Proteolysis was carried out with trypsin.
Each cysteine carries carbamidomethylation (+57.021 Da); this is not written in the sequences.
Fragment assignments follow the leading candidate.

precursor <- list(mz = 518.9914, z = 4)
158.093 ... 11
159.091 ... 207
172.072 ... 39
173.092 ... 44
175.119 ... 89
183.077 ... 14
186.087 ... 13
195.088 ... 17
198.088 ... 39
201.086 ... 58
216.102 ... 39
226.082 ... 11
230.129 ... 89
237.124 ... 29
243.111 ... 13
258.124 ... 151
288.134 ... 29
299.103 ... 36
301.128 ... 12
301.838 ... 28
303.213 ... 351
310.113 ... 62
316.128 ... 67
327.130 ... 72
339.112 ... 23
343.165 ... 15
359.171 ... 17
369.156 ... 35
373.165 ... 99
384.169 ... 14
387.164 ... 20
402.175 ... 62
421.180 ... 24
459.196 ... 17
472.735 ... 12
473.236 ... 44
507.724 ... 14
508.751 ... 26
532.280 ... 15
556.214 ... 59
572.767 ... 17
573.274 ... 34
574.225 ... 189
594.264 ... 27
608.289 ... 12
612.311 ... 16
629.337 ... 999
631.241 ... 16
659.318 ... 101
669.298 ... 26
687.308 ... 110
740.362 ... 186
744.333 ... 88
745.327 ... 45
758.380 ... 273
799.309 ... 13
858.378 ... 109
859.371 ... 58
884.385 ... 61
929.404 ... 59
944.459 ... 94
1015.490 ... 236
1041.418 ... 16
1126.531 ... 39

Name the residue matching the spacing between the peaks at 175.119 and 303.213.
Spacing 128.094 -> lysine (K), residue mass 128.095.

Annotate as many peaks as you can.
y1-NH3 at 158.09 | immonium W at 159.09 | internal-GN at 172.07 | internal-AE-CO at 173.09 | y1 at 175.12 | internal-AE-H2O at 183.08 | internal-NA at 186.09 | internal-HG at 195.09 | internal-AE at 201.09 | internal-AW-CO at 230.13 | a2 at 237.12 | internal-GNA at 243.11 | internal-AW at 258.12 | internal-WE-CO at 288.13 | internal-YH at 301.13 | y2 at 303.21 | internal-HGD at 310.11 | internal-WE at 316.13 | internal-PND at 327.13 | internal-EAW-H2O at 369.16 | b3-H2O at 384.17 | internal-EAW at 387.16 | b3 at 402.18 | b8-NH3 2+ at 421.18 | b4 at 459.20 | y7 2+ at 472.74 | y4 at 532.28 | b5-H2O at 556.21 | y9 2+ at 572.77 | b5 at 574.23 | y10 2+ at 608.29 | y5-NH3 at 612.31 | y5 at 629.34 | a6 at 659.32 | b6-H2O at 669.30 | b6 at 687.31 | y6-H2O at 740.36 | b7 at 744.33 | y6 at 758.38 | b8 at 858.38 | b9 at 929.40 | y7 at 944.46 | y8 at 1015.49 | b10-NH3 at 1041.42 | y9-H2O at 1126.53

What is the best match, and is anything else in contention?
TYHGDIGNAEAWEPNDKR (confident, 99%)

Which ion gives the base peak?
m/z 629.337: y5, the last 5 residues (PNDKR), charge 1+.

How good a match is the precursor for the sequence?
Referenced to the computed m/z of 518.9910, the error is +0.8 ppm.

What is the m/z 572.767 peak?
m/z 572.767 is identified as y9 2+, representing the last 9 residues (EAWEPNDKR), charge 2+.

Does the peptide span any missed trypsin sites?
Missed cleavage count: 1; located after K17.